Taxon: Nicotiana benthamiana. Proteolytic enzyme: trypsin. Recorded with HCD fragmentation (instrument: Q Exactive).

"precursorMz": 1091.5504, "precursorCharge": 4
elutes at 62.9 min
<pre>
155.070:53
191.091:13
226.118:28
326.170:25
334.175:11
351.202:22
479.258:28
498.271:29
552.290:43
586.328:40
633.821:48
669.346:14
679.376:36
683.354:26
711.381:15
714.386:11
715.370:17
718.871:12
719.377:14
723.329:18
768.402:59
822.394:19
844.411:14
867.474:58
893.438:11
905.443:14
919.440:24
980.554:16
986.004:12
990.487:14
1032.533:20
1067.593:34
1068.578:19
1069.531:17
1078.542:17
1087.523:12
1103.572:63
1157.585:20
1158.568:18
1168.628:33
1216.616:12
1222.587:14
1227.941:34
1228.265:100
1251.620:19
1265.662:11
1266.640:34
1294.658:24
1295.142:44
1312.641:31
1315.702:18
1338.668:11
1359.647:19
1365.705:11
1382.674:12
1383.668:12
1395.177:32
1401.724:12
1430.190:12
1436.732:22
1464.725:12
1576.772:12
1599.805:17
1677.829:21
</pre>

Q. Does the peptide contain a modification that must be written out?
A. Yes, the peptide is modified: oxidation on M27.

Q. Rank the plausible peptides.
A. VVGEKDQYIAYVAYPLDLFEEGSVTNM[Oxidation]FTSIVGNVFGFK (fairly high, 90%)

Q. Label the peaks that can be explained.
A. {"326.170": "internal-PLD", "334.175": "y3-NH3", "351.202": "y3", "498.271": "y4", "552.290": "b10(2+)", "633.821": "b11(2+)", "683.354": "b12(2+)", "711.381": "y6", "715.370": "internal-PLDLFE", "718.871": "b13(2+)", "719.377": "b13(2+) M+1", "768.402": "y7", "867.474": "y8", "919.440": "b8", "980.554": "y9", "1032.533": "b9", "1067.593": "y10", "1103.572": "b10", "1157.585": "b20(2+)", "1168.628": "y11", "1266.640": "b11", "1315.702": "y12", "1365.705": "b12", "1382.674": "y25(2+)", "1436.732": "b13", "1576.772": "y14", "1599.805": "b14", "1677.829": "y15"}

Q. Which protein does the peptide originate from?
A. Ribulose bisphosphate carboxylase large chain (rbcL, Q3C1J4, Nicotiana sylvestris), residues 90 to 128 (other genes whose proteins hold it: 1).